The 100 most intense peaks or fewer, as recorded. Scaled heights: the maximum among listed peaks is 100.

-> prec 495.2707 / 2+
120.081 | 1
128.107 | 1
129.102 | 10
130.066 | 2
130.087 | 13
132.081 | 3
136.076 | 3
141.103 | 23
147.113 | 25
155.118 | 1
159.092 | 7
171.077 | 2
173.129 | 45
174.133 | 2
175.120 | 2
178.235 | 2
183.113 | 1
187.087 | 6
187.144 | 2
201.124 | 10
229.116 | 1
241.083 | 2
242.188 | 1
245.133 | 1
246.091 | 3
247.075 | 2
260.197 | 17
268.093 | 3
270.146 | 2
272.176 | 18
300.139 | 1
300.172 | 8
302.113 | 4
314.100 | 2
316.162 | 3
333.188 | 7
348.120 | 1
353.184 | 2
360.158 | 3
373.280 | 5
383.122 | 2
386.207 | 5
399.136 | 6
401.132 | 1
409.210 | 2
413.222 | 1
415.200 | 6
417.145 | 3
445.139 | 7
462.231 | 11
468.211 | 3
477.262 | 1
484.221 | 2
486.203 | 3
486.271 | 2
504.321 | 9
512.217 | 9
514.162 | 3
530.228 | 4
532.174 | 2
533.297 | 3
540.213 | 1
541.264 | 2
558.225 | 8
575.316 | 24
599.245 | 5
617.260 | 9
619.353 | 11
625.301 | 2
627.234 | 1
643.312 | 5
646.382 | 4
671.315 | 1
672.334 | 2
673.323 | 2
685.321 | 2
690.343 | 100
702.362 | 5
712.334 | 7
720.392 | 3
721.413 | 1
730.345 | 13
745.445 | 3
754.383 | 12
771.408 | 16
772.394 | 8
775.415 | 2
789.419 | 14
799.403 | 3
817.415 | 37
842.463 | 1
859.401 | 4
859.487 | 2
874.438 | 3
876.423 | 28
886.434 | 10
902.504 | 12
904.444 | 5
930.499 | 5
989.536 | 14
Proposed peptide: SLS(-18.01)TDMLIK
Certainty: leaning, 70%
Could also be: SLST(-18.01)DMLIK (doubtful, 20%)
Neutral mass: 988.527 Da
Fragment assignments (best match): 147.113: y1, 260.197: y2, 373.280: y3, 504.321: y4, 619.353: y5, 720.392: y6, 789.419: y7, 902.504: y8, 201.124: b2, 270.146: b3, 617.260: b6, 730.345: b7, 129.102: y1-H2O, 130.087: y1-NH3, 242.188: y2-H2O, 771.408: y7-H2O, 772.394: y7-NH3, 386.207: y7-H2O++, 183.113: b2-H2O, 353.184: b4-H2O, 468.211: b5-H2O, 599.245: b6-H2O, 712.334: b7-H2O, 173.129: a2, 486.271: prec-H2O++, 989.536: prec, 348.120: int(TDM), 360.158: int(DML), 417.145: int(S(-18.01)TDM), 174.133: a2 isotope

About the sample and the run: The study's record names Spodoptera frugiperda and Trichoplusia ni. The sample: strain: High Five; material: cells; extract: tryptic peptides, high pH reversed-phase prefractionated; method: MaxQuant Andromeda peak list, HCD FTMS. enzyme=trypsin. Fragments with a clear isotope pattern were recalculated as singly charged ions.